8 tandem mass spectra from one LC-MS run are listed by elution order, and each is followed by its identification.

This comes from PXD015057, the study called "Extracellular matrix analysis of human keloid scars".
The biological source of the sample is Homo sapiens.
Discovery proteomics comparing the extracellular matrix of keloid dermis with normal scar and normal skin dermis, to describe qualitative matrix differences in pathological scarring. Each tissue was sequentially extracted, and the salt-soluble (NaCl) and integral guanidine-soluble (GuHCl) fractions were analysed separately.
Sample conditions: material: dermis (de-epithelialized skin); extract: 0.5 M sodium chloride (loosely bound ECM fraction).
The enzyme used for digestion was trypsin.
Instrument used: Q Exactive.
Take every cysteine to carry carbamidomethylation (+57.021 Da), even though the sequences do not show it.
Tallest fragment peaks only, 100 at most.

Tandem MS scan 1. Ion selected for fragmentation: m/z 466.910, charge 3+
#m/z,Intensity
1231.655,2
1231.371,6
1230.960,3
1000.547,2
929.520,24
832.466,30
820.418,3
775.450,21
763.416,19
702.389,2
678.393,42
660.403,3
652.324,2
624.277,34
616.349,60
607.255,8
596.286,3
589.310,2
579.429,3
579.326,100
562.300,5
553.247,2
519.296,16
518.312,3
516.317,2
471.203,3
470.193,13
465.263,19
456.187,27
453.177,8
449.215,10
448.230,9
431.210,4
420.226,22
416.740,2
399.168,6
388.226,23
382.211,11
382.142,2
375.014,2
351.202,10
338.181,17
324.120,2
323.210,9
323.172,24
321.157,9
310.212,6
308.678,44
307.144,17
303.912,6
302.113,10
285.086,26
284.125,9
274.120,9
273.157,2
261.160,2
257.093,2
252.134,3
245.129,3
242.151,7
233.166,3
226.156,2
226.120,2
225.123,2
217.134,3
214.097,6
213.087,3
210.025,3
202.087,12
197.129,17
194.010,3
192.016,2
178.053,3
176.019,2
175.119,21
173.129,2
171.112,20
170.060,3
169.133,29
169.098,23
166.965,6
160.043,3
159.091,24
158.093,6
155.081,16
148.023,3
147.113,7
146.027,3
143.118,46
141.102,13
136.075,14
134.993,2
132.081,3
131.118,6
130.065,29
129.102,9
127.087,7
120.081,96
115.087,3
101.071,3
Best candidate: WDPAPGPVLQYR
Estimated confidence: 99%
Bond coverage: 9 of 11
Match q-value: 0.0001
Residues the ladder does not order: W1-D2, L9-Q10
Peaks accounted for:
y1 +R: 175.119
y2 +Y: 338.181
y4 +LQ: 579.326
y5 +V: 678.393
y6 +P: 775.450
y6++: 388.226
y7 +G: 832.466
y7++: 416.740
y8 +P: 929.520
y8++: 465.263
b2 +WD: 302.113
b3 +P: 399.168
b6 +APG: 624.277
y1-NH3: 158.093
y2-NH3: 321.157
y3-H2O: 448.230
y3-NH3: 449.215
y4-NH3: 562.300
a2: 274.120
a6: 596.286
internal-APG: 226.120
internal-PGP: 252.134
internal-DPA: 284.125
internal-PVL: 310.212
internal-PAPG: 323.172
internal-PGPV: 351.202
imm Q: 101.071
imm Y: 136.075
imm W: 159.091
Probably co-isolated: GIFPVLCK [z=2] - y1 147.113, b2 171.112, y2 307.144, y3 420.226, y4 519.296, y5 616.349, y6 763.416

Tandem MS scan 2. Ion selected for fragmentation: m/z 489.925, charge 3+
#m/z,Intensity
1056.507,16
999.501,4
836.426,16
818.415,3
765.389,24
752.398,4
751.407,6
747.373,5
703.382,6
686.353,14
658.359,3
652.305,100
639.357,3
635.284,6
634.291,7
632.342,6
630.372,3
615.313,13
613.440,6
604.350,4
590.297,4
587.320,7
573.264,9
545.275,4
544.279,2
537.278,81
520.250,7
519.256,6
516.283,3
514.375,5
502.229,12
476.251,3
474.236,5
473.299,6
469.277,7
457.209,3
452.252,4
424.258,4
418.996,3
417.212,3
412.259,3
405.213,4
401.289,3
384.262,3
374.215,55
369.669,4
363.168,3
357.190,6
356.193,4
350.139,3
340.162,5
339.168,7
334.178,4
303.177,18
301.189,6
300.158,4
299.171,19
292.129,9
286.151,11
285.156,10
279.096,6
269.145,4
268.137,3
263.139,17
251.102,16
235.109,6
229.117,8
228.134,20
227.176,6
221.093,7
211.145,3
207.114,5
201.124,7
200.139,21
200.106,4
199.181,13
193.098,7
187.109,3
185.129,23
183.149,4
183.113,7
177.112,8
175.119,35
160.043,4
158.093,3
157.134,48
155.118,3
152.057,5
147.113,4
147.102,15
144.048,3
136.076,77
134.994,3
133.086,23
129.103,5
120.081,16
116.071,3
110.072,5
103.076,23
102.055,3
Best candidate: ALNLGYALDYAQR
Estimated confidence: 99%
Bond coverage: 11 of 12
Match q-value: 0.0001
Residues the ladder does not order: A1-L2
Peaks accounted for:
y1 +R: 175.119
y2 +Q: 303.177
y3 +A: 374.215
y4 +Y: 537.278
y4++: 269.145
y5 +D: 652.305
y6 +L: 765.389
y7 +A: 836.426
y9 +GY: 1056.507
b2 +AL: 185.129
b3 +N: 299.171
b4 +L: 412.259
b5 +G: 469.277
b6 +Y: 632.342
b7 +A: 703.382
y1-NH3: 158.093
y2-NH3: 286.151
y3-NH3: 357.190
y4-NH3: 520.250
y5-H2O: 634.291
y5-NH3: 635.284
y6-H2O: 747.373
y7-H2O: 818.415
b5-NH3: 452.252
b6-NH3: 615.313
b7-NH3: 686.353
a2: 157.134
a4: 384.262
a6: 604.350
internal-GY-CO: 193.098
internal-LN-CO: 200.139
internal-LD-CO: 201.124
internal-YA-CO: 207.114
internal-GY: 221.093
internal-LN: 228.134
internal-LD: 229.117
internal-YA: 235.109
internal-DY-CO: 251.102
internal-DY: 279.096
internal-NLG: 285.156
internal-GYA: 292.129
internal-ALD: 300.158
internal-LGY: 334.178
internal-YAQ: 363.168
internal-LGYA: 405.213
imm Y: 136.076

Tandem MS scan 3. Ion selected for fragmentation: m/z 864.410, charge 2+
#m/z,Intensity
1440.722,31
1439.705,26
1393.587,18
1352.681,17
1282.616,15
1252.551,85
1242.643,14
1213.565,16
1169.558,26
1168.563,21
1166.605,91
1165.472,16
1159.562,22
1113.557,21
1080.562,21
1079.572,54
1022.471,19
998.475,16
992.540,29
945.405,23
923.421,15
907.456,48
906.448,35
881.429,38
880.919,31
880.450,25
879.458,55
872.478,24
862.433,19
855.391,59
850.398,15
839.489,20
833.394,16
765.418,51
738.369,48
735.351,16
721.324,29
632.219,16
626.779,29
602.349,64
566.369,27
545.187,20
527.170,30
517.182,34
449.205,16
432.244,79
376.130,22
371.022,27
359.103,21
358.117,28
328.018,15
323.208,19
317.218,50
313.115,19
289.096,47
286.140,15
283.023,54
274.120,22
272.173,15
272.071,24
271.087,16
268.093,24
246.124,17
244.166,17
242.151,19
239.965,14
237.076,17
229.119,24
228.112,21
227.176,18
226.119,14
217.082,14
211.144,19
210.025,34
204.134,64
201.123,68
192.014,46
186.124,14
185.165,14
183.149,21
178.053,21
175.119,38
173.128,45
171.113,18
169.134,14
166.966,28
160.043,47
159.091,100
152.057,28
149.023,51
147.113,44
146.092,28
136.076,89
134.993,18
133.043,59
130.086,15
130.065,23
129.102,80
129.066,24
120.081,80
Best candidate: QCSWSSLNYGIDLGK
Estimated confidence: 99%
Bond coverage: 12 of 14
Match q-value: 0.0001
Residues the ladder does not order: Q1-C2, G10-I11
Peaks accounted for:
y1 +K: 147.113
y2 +G: 204.134
y3 +L: 317.218
y4 +D: 432.244
y6 +GI: 602.349
y7 +Y: 765.418
y8 +N: 879.458
y9 +L: 992.540
y10 +S: 1079.572
y11 +S: 1166.605
y12 +W: 1352.681
y13 +S: 1439.705
b2 +QC: 289.096
b3 +S: 376.130
y1-H2O: 129.102
y1-NH3: 130.086
y2-H2O: 186.124
y8-NH3: 862.433
b2-H2O: 271.087
b2-NH3: 272.071
b3-H2O: 358.117
b3-NH3: 359.103
b5-NH3: 632.219
b10-H2O: 1165.472
b12-H2O: 1393.587
internal-GID: 286.140
internal-YGID: 449.205
imm C(cam): 133.043
imm Y: 136.076
imm W: 159.091

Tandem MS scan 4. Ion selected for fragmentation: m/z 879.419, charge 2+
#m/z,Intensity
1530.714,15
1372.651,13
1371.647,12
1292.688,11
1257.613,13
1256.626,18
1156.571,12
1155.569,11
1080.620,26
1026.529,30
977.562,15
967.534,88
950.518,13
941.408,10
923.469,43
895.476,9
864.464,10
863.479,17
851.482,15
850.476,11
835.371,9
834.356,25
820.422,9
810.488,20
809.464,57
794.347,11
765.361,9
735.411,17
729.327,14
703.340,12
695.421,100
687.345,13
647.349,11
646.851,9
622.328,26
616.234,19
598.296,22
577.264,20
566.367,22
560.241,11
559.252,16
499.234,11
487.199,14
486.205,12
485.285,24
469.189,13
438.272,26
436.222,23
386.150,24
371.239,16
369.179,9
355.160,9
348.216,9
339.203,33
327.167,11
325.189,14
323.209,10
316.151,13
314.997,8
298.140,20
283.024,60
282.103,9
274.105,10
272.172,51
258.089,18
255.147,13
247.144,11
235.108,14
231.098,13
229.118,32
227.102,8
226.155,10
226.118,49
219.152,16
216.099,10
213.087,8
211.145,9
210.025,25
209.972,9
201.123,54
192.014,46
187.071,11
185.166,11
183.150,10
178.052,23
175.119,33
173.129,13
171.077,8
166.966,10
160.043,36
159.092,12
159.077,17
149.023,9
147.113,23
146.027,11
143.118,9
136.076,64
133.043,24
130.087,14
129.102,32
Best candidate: DLSADTEYQISVSAMK
Estimated confidence: 99%
Bond coverage: 10 of 15
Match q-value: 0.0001
Residues the ladder does not order: D1-L2, Y8-Q9, S11-V12, S13-M15
Peaks accounted for:
y1 +K: 147.113
y4 +SAM: 436.222
y6 +SV: 622.328
y7 +I: 735.411
y9 +YQ: 1026.529
y10 +E: 1155.569
y11 +T: 1256.626
y12 +D: 1371.647
y14++ +SA: 765.361
b2 +DL: 229.118
b3 +S: 316.151
y1-H2O: 129.102
y1-NH3: 130.087
b3-H2O: 298.140
b4-H2O: 369.179
a2: 201.123
imm Y: 136.076
y10 13C: 1156.571
y12 13C: 1372.651

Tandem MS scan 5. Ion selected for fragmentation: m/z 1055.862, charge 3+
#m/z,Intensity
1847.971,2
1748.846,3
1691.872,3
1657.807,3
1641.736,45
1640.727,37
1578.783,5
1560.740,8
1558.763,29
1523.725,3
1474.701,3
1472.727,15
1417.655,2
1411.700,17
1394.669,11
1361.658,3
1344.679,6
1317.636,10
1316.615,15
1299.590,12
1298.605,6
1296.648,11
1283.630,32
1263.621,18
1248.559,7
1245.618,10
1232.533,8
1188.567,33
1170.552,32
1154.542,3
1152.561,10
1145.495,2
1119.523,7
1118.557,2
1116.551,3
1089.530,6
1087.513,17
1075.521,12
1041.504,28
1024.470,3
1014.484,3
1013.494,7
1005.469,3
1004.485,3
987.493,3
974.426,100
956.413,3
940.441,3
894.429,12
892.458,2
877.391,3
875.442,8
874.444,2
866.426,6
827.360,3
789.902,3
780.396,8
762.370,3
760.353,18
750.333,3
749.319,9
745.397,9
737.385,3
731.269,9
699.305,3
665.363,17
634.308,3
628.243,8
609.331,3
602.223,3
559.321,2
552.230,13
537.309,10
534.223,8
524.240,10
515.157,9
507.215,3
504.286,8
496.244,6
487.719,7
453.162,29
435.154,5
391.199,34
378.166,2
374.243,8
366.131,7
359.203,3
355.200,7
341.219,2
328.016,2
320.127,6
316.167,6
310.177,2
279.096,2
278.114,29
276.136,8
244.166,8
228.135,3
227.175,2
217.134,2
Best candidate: KVTGTLDANRSSYDVFQLEFNDGAYNIK
Estimated confidence: 90%
Bond coverage: 11 of 27
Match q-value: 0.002
Residues the ladder does not order: K1-D14, G23-A24, N26-K28
Peaks accounted for:
y3 +NIK: 374.243
y4 +Y: 537.309
y6 +GA: 665.363
y7 +D: 780.396
y8 +N: 894.429
y9 +F: 1041.504
y10 +E: 1170.552
y11 +L: 1283.630
y12 +Q: 1411.700
y13 +F: 1558.763
y14 +V: 1657.807
y7-H2O: 762.370
y9-NH3: 1024.470
y10-H2O: 1152.561
y12-NH3: 1394.669
internal-SYD: 366.131
internal-YDV: 378.166
internal-SSYD: 453.162
Probably co-isolated: YNILPEKEEFPFALGVQTLPQTCDEPK [z=3] - y2 244.166, b2 278.114, b3 391.199, b4 504.286, y6 749.319, y8 974.426, y9 1087.513, y10 1188.567, y11 1316.615, b13 1578.783, b14 1691.872, b16 1847.971

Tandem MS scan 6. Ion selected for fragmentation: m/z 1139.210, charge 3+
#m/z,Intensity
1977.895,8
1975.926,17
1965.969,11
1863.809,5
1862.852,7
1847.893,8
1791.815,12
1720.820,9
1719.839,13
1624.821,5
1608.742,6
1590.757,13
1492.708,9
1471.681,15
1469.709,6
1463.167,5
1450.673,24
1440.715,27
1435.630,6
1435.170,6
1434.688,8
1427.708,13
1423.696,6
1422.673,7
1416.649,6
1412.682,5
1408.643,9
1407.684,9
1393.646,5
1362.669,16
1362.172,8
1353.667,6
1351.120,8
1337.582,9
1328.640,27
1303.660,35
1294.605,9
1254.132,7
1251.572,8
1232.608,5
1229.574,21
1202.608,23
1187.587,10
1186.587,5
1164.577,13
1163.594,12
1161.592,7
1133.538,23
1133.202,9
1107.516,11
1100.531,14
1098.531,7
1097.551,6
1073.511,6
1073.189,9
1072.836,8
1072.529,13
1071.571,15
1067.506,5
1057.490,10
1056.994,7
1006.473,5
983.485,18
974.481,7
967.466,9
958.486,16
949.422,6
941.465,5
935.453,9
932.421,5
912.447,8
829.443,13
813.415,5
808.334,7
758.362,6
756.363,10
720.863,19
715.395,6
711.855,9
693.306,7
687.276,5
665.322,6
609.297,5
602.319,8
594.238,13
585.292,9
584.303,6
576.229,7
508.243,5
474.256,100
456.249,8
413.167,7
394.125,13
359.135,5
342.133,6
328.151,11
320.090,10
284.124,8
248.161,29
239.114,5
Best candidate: SLYDDVDTGEKNLPEDAIHTMIENLQPETK
Estimated confidence: 99%
Bond coverage: 18 of 29
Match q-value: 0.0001
Residues the ladder does not order: S1-D5, G9-N12, P14-D16, P27-E28, T29-K30
Peaks accounted for:
y2 +TK: 248.161
y4 +PE: 474.256
y5 +Q: 602.319
y6 +L: 715.395
y7 +N: 829.443
y8 +E: 958.486
y9 +I: 1071.571
y10 +M: 1202.608
y11 +T: 1303.660
y12 +H: 1440.715
y12++: 720.863
y14 +AI: 1624.821
y17 +PED: 1965.969
y17++: 983.485
y22++: 1254.132
y24++ +DT: 1362.172
b5: 594.238
b6 +V: 693.306
b7 +D: 808.334
b12: 1337.582
b13 +L: 1450.673
b16 +PED: 1791.815
b17 +A: 1862.852
b18 +I: 1975.926
b19++ +H: 1056.994
b20++ +T: 1107.516
b22++ +MI: 1229.574
b24++ +EN: 1351.120
b25++ +L: 1407.684
b26++ +Q: 1471.681
y4-H2O: 456.249
y5-H2O: 584.303
y5-NH3: 585.292
y8-NH3: 941.465
y12-NH3: 1423.696
y12-H2O++: 711.855
y17-H2O++: 974.481
y24-NH3++: 1353.667
b5-H2O: 576.229
b26-NH3++: 1463.167
a13: 1422.673
parent-H2O+++: 1133.202
parent-NH3+++: 1133.538
internal-HT: 239.114
internal-PET: 328.151
internal-PED: 342.133
internal-YDD: 394.125
internal-PEDA: 413.167
b19++ 13C: 1057.490
y24++ 13C: 1362.669

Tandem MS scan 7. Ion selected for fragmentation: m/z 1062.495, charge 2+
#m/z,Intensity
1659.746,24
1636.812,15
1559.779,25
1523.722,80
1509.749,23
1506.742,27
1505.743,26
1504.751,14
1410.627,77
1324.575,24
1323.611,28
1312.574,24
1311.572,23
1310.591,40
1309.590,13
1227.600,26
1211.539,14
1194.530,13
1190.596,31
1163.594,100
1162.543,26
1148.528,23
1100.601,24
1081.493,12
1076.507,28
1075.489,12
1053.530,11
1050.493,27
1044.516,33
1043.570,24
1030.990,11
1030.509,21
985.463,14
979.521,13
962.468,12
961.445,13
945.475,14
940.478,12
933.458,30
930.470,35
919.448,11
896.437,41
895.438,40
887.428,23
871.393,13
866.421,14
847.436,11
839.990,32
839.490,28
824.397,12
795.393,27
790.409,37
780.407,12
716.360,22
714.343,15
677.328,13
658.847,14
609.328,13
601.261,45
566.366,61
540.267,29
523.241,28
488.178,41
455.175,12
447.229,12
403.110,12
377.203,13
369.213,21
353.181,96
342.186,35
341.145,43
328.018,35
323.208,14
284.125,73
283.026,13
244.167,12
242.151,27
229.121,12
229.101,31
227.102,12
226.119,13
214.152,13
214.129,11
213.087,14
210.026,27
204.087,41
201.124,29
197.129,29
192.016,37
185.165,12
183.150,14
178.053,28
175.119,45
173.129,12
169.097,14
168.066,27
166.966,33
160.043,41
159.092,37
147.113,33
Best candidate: SGDPMILSCLMEHLYTEK
Estimated confidence: 98%
Bond coverage: 11 of 17
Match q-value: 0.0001
Residues the ladder does not order: S1-M5, H13-L14, T16-E17
Peaks accounted for:
y1 +K: 147.113
y3 +TE: 377.203
y4 +Y: 540.267
y6 +HL: 790.409
y7 +E: 919.448
y8 +M: 1050.493
y9 +L: 1163.594
y10 +C: 1323.611
y11 +S: 1410.627
y12 +L: 1523.722
y13 +I: 1636.812
b5: 488.178
b6 +I: 601.261
b7 +L: 714.343
y4-NH3: 523.241
y12-H2O: 1505.743
internal-PMI: 342.186
y12-H2O 13C: 1506.742

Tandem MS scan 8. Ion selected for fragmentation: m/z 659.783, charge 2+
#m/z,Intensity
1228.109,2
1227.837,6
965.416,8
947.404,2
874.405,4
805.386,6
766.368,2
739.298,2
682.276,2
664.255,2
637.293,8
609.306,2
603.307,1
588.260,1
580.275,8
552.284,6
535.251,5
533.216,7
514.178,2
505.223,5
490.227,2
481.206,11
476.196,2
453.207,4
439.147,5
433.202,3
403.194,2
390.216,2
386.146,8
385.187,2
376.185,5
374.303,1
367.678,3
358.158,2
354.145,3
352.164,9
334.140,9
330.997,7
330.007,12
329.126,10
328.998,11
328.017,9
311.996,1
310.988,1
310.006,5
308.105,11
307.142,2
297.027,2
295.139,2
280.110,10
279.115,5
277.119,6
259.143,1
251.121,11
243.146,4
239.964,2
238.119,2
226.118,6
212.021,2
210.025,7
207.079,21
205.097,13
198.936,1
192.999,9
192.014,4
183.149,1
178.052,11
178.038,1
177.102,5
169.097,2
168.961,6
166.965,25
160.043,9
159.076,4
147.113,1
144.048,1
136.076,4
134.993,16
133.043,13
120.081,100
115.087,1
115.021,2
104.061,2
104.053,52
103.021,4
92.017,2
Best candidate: FGFEVGPACFMG
Estimated confidence: 99%
Bond coverage: 8 of 11
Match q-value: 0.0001
Residues the ladder does not order: F1-G2, P7-A8, M11-G12
Peaks accounted for:
y2 +MG: 207.079
y3 +F: 354.145
y4 +C: 514.178
b2 +FG: 205.097
b3 +F: 352.164
b4 +E: 481.206
b5 +V: 580.275
b6 +G: 637.293
b8 +PA: 805.386
b9 +C: 965.416
b9-H2O: 947.404
a2: 177.102
a5: 552.284
a6: 609.306
internal-PA: 169.097
internal-GPA: 226.118
internal-FM-CO: 251.121
internal-FE: 277.119
internal-FM: 279.115
internal-CF-CO: 280.110
internal-CF: 308.105
internal-PAC: 329.126
internal-GFE: 334.140
internal-FEV: 376.185
internal-GPAC: 386.146
internal-CFM: 439.147
internal-PACF: 476.196
imm M: 104.053
imm F: 120.081
imm C(cam): 133.043